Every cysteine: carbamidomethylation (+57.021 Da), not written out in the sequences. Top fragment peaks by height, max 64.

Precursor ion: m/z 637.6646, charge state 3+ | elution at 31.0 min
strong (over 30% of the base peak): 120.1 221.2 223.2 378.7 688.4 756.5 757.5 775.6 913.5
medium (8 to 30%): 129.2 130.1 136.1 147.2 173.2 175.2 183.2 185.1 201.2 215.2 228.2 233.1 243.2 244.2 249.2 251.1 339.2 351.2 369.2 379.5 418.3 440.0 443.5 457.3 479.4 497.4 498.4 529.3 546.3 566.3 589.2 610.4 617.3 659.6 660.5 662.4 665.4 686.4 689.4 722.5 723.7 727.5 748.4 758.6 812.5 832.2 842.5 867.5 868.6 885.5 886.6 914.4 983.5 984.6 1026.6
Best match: TFCAHAPGAIEPLQSAIK (secure)
Theoretical neutral mass: 1909.9720 Da
Mass error: -0.0 ppm
Share of listed intensity explained: 56%
Bond coverage: 11 of 17
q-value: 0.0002
Protein match: NADH-quinone oxidoreductase subunit F (nuoF, P57256)
Measured neutral mass: 1909.972 Da
Interpreted peaks: 120.1 imm. F | 129.2 y1-H2O | 147.2 y1 | 221.2 a2 | 249.2 b2 | 378.7 y7 2+ | 418.3 y4 | 443.5 y8 2+ | 457.3 b9 2+ | 546.3 y5 | 617.3 b5 | 659.6 y6 | 688.4 b6 | 689.4 b6 isotope | 756.5 y7 | 757.5 y7 isotope | 832.2 y16 2+ | 842.5 b8 | 867.5 y8-H2O | 868.6 y8-H2O isotope | 885.5 y8 | 886.6 y8 isotope | 913.5 b9 | 914.4 b9 isotope | 1026.6 b10

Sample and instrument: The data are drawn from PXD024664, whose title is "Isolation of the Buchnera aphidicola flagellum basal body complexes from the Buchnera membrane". The sample was prepared from Buchnera aphidicola str. APS (Acyrthosiphon pisum). Tests a procedure to isolate flagellum basal body complexes from the membrane of the aphid endosymbiont Buchnera aphidicola. Samples were taken at five successive purification steps (lysate, pH 10, first spin, third spin, final pellet) and analysed by proteomics to follow the enrichment of flagellum-related proteins. Recorded for this sample: strain: APS (symbiont of Acyrthosiphon pisum); material: Buchnera cells isolated from pea aphids; host: Acyrthosiphon pisum line LSR1, 4th instar. Proteins were digested with trypsin. Data acquired on Orbitrap Fusion. The fragment scans are low resolution (about ±0.5 m/z).